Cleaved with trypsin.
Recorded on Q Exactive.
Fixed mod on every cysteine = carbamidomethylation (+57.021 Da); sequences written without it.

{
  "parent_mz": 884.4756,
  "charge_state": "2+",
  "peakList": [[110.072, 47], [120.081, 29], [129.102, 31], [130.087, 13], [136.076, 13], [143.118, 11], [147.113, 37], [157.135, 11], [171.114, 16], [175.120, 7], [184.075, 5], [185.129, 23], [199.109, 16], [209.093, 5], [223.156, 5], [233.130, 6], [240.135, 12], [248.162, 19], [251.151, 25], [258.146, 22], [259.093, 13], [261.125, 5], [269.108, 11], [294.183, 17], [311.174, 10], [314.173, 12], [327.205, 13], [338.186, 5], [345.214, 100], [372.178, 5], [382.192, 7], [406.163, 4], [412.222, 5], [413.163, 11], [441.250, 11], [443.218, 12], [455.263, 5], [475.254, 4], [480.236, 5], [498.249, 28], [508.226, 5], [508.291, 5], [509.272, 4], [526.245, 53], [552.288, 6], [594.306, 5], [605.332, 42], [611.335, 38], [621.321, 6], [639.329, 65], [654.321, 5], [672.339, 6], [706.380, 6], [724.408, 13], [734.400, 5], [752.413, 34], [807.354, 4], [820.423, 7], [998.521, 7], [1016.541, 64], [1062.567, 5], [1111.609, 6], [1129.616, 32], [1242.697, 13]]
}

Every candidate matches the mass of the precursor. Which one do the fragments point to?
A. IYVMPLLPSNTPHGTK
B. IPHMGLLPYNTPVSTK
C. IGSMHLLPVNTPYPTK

IGSMHLLPVNTPYPTK, listed as C.

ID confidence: 0.99
Explained peaks: y1 = 147.113, y2 = 248.162, y3 = 345.214, y5 = 605.332, y6 = 706.380, y7 = 820.423, y9 = 1016.541, y10 = 1129.616, y11 = 1242.697, b2 = 171.114, b3 = 258.146, b5 = 526.245, b6 = 639.329, b7 = 752.413, b10 = 1062.567, y1-H2O = 129.102, y1-NH3 = 130.087, y3-H2O = 327.205, y9-H2O = 998.521, y10-H2O = 1111.609, b3-H2O = 240.135, b5-H2O = 508.226, b6-H2O = 621.321, b7-H2O = 734.400, a2 = 143.118, a5 = 498.249, a6 = 611.335, TP internal = 199.109, HL-CO internal = 223.156, PY-CO internal = 233.130, HL internal = 251.151, PY internal = 261.125, MH internal = 269.108, PVN internal = 311.174, MHL internal = 382.192, PVNT internal = 412.222, GSMH internal = 413.163, PVNTP internal = 509.272, PVNTPY internal = 672.339, immonium H = 110.072, immonium Y = 136.076